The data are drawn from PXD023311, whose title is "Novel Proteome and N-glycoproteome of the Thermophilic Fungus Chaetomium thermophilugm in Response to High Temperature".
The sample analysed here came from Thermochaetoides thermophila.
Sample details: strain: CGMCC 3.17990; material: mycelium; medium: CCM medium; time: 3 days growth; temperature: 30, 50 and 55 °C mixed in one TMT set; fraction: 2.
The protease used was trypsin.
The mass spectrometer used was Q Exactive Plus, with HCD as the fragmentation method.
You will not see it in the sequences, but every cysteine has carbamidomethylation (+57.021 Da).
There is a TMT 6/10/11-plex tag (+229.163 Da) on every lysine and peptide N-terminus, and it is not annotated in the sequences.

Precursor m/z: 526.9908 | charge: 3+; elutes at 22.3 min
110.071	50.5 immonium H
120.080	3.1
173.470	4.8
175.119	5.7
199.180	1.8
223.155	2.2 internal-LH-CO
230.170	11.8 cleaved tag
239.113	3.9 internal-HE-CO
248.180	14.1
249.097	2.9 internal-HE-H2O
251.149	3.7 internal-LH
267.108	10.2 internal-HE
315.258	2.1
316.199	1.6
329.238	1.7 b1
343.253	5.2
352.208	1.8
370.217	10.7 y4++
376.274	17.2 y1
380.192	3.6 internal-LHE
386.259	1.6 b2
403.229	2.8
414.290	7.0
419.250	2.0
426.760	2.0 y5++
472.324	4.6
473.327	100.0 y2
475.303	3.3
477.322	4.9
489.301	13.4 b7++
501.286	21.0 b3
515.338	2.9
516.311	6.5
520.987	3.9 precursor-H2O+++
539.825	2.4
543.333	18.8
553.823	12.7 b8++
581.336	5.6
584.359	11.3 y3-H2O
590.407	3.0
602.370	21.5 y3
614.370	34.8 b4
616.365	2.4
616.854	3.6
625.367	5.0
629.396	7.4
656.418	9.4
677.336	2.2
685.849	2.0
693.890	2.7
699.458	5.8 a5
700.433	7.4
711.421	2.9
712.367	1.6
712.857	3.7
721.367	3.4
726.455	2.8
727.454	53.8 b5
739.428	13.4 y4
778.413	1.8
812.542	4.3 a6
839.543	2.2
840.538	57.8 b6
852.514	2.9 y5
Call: VGDLILHEPK (confidence 99%)
Mods: only the fixed ones | Formula: C67[13C]8H125N15[15N]2O19 | Calculated mass: 1577.9547 Da | Intensity explained: 74% | From protein: Uncharacterized protein (CTHT_0019630, G0S347) | Residues: 181-190 | Species: Chaetomium thermophilum